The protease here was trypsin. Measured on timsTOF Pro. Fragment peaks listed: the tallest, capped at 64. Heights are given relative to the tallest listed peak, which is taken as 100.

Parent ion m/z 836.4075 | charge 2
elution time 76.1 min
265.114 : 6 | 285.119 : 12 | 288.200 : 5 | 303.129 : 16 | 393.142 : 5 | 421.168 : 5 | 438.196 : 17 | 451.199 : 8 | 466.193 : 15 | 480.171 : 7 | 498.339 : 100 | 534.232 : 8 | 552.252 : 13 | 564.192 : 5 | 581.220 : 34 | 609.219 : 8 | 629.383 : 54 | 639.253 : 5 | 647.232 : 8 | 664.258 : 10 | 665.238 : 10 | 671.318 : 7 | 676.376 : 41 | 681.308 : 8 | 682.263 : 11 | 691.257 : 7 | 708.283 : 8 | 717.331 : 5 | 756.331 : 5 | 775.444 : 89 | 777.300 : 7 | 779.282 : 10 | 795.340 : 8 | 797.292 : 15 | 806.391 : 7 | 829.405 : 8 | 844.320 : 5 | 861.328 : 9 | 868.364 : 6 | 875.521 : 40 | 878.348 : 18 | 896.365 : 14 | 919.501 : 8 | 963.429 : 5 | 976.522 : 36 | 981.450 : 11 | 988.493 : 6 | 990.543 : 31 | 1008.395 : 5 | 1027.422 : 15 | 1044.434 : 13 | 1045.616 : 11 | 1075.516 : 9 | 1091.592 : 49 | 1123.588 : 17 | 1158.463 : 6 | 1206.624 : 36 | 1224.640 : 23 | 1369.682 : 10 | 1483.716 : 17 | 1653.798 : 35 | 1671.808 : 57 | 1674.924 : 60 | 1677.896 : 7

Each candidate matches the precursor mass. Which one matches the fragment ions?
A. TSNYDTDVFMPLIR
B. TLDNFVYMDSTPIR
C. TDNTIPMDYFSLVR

A fits best. Matches among the b and y ions: 15 for A, 1 for B and 0 for C.

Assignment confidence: 0.99
Ions assigned:
ion	m/z
y4	498.34
parent	1671.81
y5	629.38
y9	1091.59
y7	875.52
y10	1206.62
b5	581.22
y8	990.54
b8-H2O	878.35
a4	438.20
y12	1483.72
b3	303.13
b7	797.29
b4	466.19
b8	896.37
b3-H2O	285.12
b6	682.26
b6-NH3	665.24
b7-H2O	779.28
y11	1369.68
b6-H2O	664.26
int. SNYD	480.17
a8	868.36
y2	288.20
b5-NH3	564.19
int. NYD	393.14